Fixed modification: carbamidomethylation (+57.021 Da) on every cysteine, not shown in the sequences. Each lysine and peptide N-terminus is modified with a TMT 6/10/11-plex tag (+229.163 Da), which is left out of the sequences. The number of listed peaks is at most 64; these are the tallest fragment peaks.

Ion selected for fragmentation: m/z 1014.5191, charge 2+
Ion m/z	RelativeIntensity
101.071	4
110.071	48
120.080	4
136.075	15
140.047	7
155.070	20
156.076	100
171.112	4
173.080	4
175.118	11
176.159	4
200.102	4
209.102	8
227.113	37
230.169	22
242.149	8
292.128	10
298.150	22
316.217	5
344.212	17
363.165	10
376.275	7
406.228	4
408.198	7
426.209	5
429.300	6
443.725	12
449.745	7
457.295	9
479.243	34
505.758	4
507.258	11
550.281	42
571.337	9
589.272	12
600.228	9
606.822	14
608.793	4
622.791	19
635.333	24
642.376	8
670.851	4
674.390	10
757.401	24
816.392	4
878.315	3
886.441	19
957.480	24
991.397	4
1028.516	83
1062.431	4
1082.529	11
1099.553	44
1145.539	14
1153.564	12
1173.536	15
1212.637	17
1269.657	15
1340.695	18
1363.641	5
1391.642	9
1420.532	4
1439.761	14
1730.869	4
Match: NINADEAAALGAVYQAAH (prob. 99%)
PTMs: only the fixed ones
Calculated monoisotopic mass: 2027.0275 Da
Precursor mass error: -1.9 ppm
Explained intensity: 66%
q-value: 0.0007
Source protein: Hypoxia up-regulated protein 1 (NEMVEDRAFT_v1g172038, A7SM46)
Species: Nematostella vectensis
Precursor neutral mass: 2027.024 Da
Termini: one end was not made by the enzyme
Order taken from the database: none
What each peak is: y1 156.076, y2 227.113, y3 298.150, y4 426.209, y5 589.272, y8 816.392, b1 344.212, b2 457.295, b3 571.337, b4 642.376, b5 757.401, b6 886.441, b7 957.480, b8 1028.516, b9 1099.553, b10 1212.637, b11 1269.657, b12 1340.695, b13 1439.761, b15 1730.869, y2-18 209.102, y4-18 408.198, b9-17 1082.529, a1 316.217, a2 429.300, internal-LG 171.112, internal-QA 200.102, internal-ALG 242.149, internal-YQ 292.128, internal-YQA 363.165, imm. Q 101.071, imm. H 110.071, imm. Y 136.075, tag ion 230.169

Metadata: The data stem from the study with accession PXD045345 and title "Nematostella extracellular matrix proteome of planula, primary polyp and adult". The sample was sourced from Nematostella vectensis. Sample conditions: material: decellularized mesoglea (extracellular matrix). The enzyme used for digestion was trypsin. Data acquired on Q Exactive.